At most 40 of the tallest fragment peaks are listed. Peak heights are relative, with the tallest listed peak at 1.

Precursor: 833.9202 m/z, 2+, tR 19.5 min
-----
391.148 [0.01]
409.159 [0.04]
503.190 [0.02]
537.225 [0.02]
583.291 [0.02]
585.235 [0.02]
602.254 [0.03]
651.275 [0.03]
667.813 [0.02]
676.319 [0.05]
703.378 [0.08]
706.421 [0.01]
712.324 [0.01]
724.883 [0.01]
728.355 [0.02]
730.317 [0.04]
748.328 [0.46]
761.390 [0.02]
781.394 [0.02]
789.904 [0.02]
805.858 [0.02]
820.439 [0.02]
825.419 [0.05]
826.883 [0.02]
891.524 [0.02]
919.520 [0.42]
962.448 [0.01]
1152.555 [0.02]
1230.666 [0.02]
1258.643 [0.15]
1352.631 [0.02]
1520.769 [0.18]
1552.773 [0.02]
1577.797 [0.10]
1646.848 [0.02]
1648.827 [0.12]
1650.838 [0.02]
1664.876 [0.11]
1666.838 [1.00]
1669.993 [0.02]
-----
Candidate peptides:
* VIGIHWGGVPNEFNGA (confidence 0.90)
PTMs: none
Precursor error: -0.3 ppm
Explained intensity: 71%
From protein: Glutamyl endopeptidase (sspA, P0C1U8)
Taxon: Staphylococcus aureus
Neutral mass: 1665.826 Da
Specificity: one end was not made by the enzyme
Order not shown by the fragments: V1-G8, E12-N14
Assignments:
537.225,y5
602.254,internal PNEFN
651.275,y6
730.317,y7-H2O
748.328,y7
820.439,b8
825.419,precursor-NH3²⁺
891.524,a9
919.520,b9
1520.769,b14
1577.797,b15
1666.838,precursor

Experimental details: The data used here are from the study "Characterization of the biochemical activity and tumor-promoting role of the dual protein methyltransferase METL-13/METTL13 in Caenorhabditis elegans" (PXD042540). This one is from Caenorhabditis elegans. Protease for the digest: Glu-C.